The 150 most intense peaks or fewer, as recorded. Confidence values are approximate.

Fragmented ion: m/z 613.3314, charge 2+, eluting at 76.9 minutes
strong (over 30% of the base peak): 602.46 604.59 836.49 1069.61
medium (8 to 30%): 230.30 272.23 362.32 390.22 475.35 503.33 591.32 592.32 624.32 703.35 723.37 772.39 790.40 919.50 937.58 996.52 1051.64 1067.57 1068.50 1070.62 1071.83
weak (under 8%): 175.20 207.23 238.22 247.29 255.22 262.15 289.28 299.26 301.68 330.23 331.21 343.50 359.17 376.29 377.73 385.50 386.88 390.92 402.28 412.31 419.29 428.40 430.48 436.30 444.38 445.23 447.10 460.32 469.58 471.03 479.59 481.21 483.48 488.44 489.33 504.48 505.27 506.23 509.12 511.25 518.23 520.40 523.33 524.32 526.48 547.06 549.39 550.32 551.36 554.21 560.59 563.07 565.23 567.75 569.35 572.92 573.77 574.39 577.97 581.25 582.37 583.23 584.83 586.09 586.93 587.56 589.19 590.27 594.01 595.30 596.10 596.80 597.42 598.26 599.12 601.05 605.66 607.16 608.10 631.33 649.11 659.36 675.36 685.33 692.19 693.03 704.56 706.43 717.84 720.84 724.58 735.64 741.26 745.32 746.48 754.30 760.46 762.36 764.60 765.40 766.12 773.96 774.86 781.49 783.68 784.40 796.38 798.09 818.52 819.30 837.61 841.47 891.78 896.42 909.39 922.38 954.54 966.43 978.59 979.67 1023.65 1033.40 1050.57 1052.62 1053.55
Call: (+229.16)-C(+57.02)IVTSFNR, 0.99
Chemical formula: C50[13C]4H89N14[15N]O15S | Theoretical neutral mass: 1224.6488 Da | Precursor error: -0.4 ppm | Intensity explained: 50% | Bond coverage: 7 of 7 | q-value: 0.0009 | Peptide ends: one end was not made by the enzyme
Annotation:
175.20 → y1
272.23 → y2-17
362.32 → a1 or y6^2
390.22 → b1
436.30 → y3
475.35 → a2
503.33 → b2
504.48 → b2 iso1
506.23 → y4-17
523.33 → y4
524.32 → y4 iso1
574.39 → a3
602.46 → b3
604.59 → prec-18^2
624.32 → y5
685.33 → b4-18
703.35 → b4
706.43 → y6-17
723.37 → y6
772.39 → b5-18
790.40 → b5
836.49 → y7
837.61 → y7 iso1
919.50 → b6-18
937.58 → b6
1051.64 → b7
1052.62 → b7 iso1

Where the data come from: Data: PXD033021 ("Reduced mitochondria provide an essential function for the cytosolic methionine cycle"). The sample was obtained from Paratrimastix pyriformis. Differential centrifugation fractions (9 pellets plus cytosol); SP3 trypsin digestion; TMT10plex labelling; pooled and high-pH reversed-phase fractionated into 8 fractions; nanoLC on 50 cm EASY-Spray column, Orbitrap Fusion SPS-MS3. Sample conditions: material: cells; tmt channels: differential centrifugation subcellular fractions (LOPIT). The proteins underwent trypsin digestion. Instrument used: Orbitrap Fusion. Fragmentation used: CID. The fragment scans are low resolution (about ±0.5 m/z).